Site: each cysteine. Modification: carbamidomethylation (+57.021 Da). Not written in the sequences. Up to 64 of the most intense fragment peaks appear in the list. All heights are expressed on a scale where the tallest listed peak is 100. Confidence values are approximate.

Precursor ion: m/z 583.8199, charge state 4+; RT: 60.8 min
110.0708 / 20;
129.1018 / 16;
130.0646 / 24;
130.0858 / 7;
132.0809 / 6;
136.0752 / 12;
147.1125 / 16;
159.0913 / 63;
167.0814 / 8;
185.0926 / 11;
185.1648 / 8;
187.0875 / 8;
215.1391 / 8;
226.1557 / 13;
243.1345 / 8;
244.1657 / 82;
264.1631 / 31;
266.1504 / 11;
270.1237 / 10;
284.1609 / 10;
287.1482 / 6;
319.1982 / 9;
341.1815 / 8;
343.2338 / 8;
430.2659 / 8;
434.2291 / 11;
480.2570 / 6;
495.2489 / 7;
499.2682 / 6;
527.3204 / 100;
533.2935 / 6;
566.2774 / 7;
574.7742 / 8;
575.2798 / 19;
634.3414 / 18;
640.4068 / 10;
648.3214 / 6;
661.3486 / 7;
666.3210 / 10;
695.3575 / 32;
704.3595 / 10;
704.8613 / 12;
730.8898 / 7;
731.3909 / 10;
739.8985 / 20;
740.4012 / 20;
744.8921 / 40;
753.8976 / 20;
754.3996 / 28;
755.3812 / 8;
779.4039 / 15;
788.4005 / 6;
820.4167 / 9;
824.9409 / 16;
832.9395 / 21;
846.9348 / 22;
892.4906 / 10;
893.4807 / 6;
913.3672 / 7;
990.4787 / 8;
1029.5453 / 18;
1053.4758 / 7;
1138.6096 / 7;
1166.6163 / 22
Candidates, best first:
* LEQHSAILHHPGSVWIPSVPK, 99%
Calculated monoisotopic mass: 2331.2488 Da; Precursor error: +0.7 ppm; Backbone bonds with an ion: 15 of 20; Protein: Uncharacterized protein (TGME49_248740, S8G0I2); Position in protein: 991-1011; Neutral mass: 2331.250 Da; Residues the ladder does not order: Q3-A6, P11-S13
What each peak is: 527.3204: y5; 244.1657: y2; 159.0913: immonium W; 744.8921: b14-H2O 2+; 695.3575: b13-H2O 2+; 264.1631: y5 2+; 754.3996: b14 2+ isotope; 1166.6163: b10; 846.9348: b15 2+; 740.4012: y20 3+; 753.8976: b14 2+; 110.0708: immonium H; 1029.5453: b9; 147.1125: y1; 129.1018: y1-H2O; 779.4039: b7; 226.1557: y2-H2O; 704.8613: b13 2+ isotope; 266.1504: int. PSV-H2O; 185.0926: int. PS; 704.3595: b13 2+; 640.4068: y6; 892.4906: b8; 284.1609: int. PSV; 666.3210: b6; 215.1391: a2; 341.1815: int. PGSV; 343.2338: y3; 243.1345: b2; 167.0814: int. PS-H2O; 430.2659: y4; 1138.6096: a10; 130.0858: y1-NH3

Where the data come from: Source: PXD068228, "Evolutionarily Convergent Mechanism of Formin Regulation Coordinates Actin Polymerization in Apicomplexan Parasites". Organism(s): Toxoplasma gondii ME49. Experimental condition: strain: ME49; extract: in-gel tryptic digest. Protease: trypsin. The data come from Orbitrap Eclipse.